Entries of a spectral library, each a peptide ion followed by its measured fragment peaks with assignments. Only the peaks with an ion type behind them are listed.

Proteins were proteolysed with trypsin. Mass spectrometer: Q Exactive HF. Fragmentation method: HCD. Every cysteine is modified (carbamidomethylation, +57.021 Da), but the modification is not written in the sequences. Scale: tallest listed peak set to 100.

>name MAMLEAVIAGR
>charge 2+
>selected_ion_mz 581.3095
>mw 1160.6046
|MZ|rel. int. %|ion|
|:-:|:-:|:-:|
|104.05|15|M immonium|
|175.09|17|a2+|
|175.12|11|y1+|
|203.08|57|b2+|
|334.12|42|b3+|
|416.26|20|y4+|
|515.33|21|y5+|
|586.37|53|y6+|
|715.41|100|y7+|
|828.49|50|y8+|
|959.54|14|y9+|
Estimated probability: 99%

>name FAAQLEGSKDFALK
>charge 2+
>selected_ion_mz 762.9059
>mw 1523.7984
|MZ|rel. int. %|ion|
|:-:|:-:|:-:|
|120.08|19|F immonium|
|129.10|100|y1-H2O+|
|130.09|20|y1-NH3+|
|147.11|93|y1+|
|191.12|20|a2+|
|219.11|92|b2+|
|478.30|21|y4+|
|531.29|18|b5+|
|618.34|17|y11++|
|653.85|51|y12++|
|689.36|16|y13++|
|865.47|73|y8+|
|994.52|57|y9+|
|1107.59|72|y10+|
Estimated probability: 99%

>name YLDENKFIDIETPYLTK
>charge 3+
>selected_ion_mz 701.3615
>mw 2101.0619
|MZ|rel. int. %|ion|
|:-:|:-:|:-:|
|102.05|1|E immonium|
|120.08|11|F immonium|
|129.10|9|y1-H2O+|
|130.09|2|y1-NH3+|
|136.08|100|Y immonium|
|147.11|6|y1+|
|201.12|10|int. LD-CO|
|215.14|1|int. LT|
|229.12|3|int. LD|
|233.13|2|int. PY-CO|
|243.15|7|int. NK|
|245.08|7|int. DE|
|248.16|12|y2+|
|249.16|89|a2+|
|261.12|6|int. PY|
|277.15|22|b2+|
|311.18|3|y5++|
|361.24|8|y3+|
|374.21|3|int. PYL|
|392.18|7|b3+|
|475.25|6|int. TPYL|
|487.21|3|int. DENK|
|524.30|2|y4+|
|569.77|8|b9++|
|621.36|37|y5+|
|722.41|27|y6+|
|734.41|2|y12++|
|763.36|7|b6+|
|791.43|2|y13++|
|833.44|6|y7-H2O+|
|851.45|28|y7+|
|910.43|10|b7+|
|913.46|15|y15++|
|964.54|13|y8+|
|970.01|3|y16++|
|1023.52|3|b8+|
|1079.56|21|y9+|
|1138.54|14|b9+|
|1192.65|13|y10+|
|1339.72|8|y11+|
Estimated probability: 99%

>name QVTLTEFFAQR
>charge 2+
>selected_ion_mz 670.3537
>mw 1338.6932
|MZ|rel. int. %|ion|
|:-:|:-:|:-:|
|101.07|5|a1+|
|120.08|13|F immonium|
|175.12|13|y1+|
|187.14|6|int. TL-CO|
|200.14|73|a2+|
|210.12|23|b2-H2O+|
|211.11|6|b2-NH3+|
|215.14|5|int. TL|
|228.13|32|b2+|
|303.18|6|y2+|
|311.17|15|b3-H2O+|
|312.15|24|b3-NH3+|
|329.18|12|b3+|
|374.21|17|y3+|
|424.25|4|b4-H2O+|
|497.26|4|y8-H2O++|
|521.28|16|y4+|
|526.29|6|b5-NH3+|
|547.79|3|y9-H2O++|
|661.35|44|prec-H2O++|
|668.35|34|y5+|
|797.40|36|y6+|
|898.44|70|y7+|
|1011.53|27|y8+|
|1112.57|100|y9+|
Estimated probability: 99%